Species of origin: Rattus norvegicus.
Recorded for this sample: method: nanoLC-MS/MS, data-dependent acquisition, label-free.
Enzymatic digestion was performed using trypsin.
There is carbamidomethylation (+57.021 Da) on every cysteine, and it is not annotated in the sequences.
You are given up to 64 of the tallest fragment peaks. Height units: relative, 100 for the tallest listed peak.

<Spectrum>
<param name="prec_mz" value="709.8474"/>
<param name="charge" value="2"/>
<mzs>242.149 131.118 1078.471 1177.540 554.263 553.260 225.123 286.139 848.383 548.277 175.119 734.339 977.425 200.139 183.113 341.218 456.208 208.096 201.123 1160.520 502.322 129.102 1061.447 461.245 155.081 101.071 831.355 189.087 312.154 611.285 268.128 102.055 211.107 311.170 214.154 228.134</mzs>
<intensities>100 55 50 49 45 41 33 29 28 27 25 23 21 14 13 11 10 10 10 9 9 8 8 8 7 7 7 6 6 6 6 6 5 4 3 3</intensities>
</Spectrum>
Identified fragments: {"imm Q": 101.07, "imm E": 102.06, "y1+": 175.12, "VT-H2O internal": 183.11, "QV-CO internal": 200.14, "VT internal": 201.12, "a2+": 214.15, "b2-NH3+": 225.12, "QV internal": 228.13, "b2+": 242.15, "b3+": 341.22, "y4+": 461.25, "y5+": 548.28, "y7+": 734.34, "y8-NH3+": 831.36, "y8+": 848.38, "y9+": 977.43, "y10-NH3+": 1061.45, "y10+": 1078.47, "y11-NH3+": 1160.52, "y11+": 1177.54}
Proposed peptide: IQVTENGESSQAR
Estimated confidence: near certain
Molecular formula: C56H95N19O24 | Precursor mass error: +0.4 ppm | Cleavages seen: 8 of 12 | Protein: Uromodulin (Umod, P27590) | Position in protein: 538-550 | Precursor neutral mass: 1417.680 Da | Cleavage: one end was not made by the enzyme | Order taken from the database: I1-Q2, G7-E8, S10-A12